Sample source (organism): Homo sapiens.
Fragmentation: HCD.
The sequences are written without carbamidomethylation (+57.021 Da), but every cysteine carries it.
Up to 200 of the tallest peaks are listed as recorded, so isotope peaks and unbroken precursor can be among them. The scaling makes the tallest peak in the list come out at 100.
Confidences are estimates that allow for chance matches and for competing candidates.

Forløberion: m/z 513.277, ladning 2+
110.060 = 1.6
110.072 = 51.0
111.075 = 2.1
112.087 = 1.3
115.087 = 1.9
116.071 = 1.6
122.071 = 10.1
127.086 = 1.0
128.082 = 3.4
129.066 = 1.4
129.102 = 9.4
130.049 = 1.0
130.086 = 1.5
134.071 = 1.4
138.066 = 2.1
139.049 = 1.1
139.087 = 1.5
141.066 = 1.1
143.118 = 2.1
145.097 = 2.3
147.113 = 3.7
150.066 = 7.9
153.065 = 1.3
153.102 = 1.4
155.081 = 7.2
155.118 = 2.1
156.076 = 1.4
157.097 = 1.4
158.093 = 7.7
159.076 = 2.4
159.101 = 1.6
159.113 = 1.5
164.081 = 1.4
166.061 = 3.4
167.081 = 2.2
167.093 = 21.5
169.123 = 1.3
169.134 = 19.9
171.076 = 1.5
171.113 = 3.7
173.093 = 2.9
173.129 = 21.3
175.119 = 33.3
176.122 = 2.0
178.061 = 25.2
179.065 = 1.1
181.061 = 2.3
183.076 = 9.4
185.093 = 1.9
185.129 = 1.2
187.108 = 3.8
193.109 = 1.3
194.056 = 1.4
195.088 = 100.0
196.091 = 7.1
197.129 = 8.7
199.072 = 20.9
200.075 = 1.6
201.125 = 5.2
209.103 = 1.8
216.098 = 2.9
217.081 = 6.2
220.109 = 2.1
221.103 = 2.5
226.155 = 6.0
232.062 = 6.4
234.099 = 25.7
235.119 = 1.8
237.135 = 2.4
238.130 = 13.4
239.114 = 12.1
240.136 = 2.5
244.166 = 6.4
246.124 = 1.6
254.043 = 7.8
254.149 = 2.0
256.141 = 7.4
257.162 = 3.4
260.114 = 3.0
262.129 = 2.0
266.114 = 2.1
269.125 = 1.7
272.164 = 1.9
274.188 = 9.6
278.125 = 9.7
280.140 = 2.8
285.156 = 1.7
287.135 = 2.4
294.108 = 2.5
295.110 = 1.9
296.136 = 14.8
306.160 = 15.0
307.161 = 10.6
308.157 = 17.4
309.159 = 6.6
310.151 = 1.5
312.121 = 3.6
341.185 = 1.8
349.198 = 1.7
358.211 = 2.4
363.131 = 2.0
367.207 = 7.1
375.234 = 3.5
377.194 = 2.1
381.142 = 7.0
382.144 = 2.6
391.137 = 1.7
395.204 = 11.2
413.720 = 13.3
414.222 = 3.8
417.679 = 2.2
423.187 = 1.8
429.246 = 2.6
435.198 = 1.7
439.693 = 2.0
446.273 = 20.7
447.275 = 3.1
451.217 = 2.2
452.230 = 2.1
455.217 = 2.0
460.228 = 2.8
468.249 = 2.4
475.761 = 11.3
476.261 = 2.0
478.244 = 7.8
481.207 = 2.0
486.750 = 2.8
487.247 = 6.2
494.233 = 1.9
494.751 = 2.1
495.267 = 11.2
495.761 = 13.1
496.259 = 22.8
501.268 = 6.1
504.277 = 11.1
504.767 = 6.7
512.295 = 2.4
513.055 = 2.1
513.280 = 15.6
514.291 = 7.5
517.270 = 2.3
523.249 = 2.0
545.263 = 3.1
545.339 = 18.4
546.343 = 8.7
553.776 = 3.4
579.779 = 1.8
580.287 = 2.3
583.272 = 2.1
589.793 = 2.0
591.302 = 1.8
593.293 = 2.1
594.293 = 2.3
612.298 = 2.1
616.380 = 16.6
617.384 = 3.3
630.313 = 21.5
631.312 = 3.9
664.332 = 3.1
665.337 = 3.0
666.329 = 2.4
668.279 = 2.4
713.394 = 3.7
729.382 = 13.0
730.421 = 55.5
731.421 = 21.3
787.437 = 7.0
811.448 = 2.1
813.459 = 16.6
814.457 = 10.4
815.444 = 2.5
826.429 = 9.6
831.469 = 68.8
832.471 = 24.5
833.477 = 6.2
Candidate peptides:
  GHTNAVATVR 99%
PTMs: none; Taxon: Homo sapiens; Neutral mass: 1024.539 Da
What each peak is: 110.072 (H immonium), 111.075 (H immonium M+1), 112.087 (R-NH3 immonium), 143.118 (int. AV-CO), 145.097 (int. AT-CO), 155.081 (int. AT-H2O), 158.093 (y1-NH3+), 167.093 (a2+), 171.113 (int. AV), 173.093 (int. AT), 173.129 (int. TV-CO), 175.119 (y1+), 176.122 (y1+ M+1), 195.088 (b2+), 196.091 (b2+ M+1), 201.125 (int. TV), 216.098 (int. TN), 221.103 (int. HT-H2O), 239.114 (int. HT), 257.162 (y2-NH3+), 269.125 (int. TNA-H2O), 274.188 (y2+), 278.125 (b3-H2O+), 285.156 (int. NAV), 287.135 (int. TNA), 296.136 (b3+), 358.211 (y3-NH3+), 375.234 (y3+), 429.246 (y4-NH3+), 446.273 (y4+), 447.275 (y4+ M+1), 475.761 (y9-H2O++), 476.261 (y9-H2O++ M+1), 504.277 (p-H2O++), 504.767 (p-NH3++), 513.280 (p++), 545.339 (y5+), 546.343 (y5+ M+1), 580.287 (b6+), 616.380 (y6+), 617.384 (y6+ M+1), 713.394 (y7-NH3+), 730.421 (y7+), 731.421 (y7+ M+1), 813.459 (y8-H2O+), 814.457 (y8-H2O+ M+1), 831.469 (y8+), 832.471 (y8+ M+1), 833.477 (y8+ M+2)